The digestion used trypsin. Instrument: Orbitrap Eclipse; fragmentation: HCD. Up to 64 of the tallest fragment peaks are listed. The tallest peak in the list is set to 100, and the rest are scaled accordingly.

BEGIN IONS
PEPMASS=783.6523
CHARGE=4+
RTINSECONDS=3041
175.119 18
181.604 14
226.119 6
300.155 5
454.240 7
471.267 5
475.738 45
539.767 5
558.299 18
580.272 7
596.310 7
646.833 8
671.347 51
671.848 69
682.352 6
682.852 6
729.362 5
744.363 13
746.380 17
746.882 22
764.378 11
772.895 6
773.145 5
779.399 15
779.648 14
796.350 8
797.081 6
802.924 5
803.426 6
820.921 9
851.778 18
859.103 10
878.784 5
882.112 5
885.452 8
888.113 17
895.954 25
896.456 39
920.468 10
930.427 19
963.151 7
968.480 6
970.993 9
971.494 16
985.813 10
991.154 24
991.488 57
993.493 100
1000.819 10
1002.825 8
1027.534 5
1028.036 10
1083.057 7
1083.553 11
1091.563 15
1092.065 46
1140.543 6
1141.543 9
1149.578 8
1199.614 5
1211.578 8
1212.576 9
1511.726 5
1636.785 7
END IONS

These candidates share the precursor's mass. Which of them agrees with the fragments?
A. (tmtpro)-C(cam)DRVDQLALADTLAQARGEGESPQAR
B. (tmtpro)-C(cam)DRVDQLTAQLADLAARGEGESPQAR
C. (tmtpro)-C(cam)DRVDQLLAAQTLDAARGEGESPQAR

Chosen: B ((tmtpro)-C(cam)DRVDQLTAQLADLAARGEGESPQAR).

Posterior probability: 0.99
Interpreted peaks: 175.12 (y1+) | 300.16 (int(LAD)) | 454.24 (y4-NH3+) | 471.27 (y4+) | 475.74 (b5++) | 539.77 (b6++) | 558.30 (y5+) | 580.27 (b2+) | 596.31 (b7++) | 646.83 (b8++) | 671.35 (y13++) | 671.85 (y13++ isotope) | 682.35 (b9++) | 682.85 (b9++ isotope) | 744.36 (y7+) | 746.38 (b10++) | 746.88 (b10++ isotope) | 764.38 (y15++) | 779.40 (precursor-NH3++++) | 779.65 (precursor-NH3++++ isotope) | 802.92 (b11++) | 803.43 (b11++ isotope) | 820.92 (y16++) | 895.95 (b13++) | 896.46 (b13++ isotope) | 920.47 (y18++) | 930.43 (y9+) | 970.99 (y19++) | 971.49 (y19++ isotope) | 1027.53 (y20++) | 1028.04 (y20++ isotope) | 1083.06 (y21-NH3++) | 1083.55 (y21-NH3++ isotope) | 1091.56 (y21++) | 1140.54 (y11-NH3+) | 1141.54 (y11-NH3+ isotope) | 1211.58 (y12-NH3+) | 1212.58 (y12-NH3+ isotope)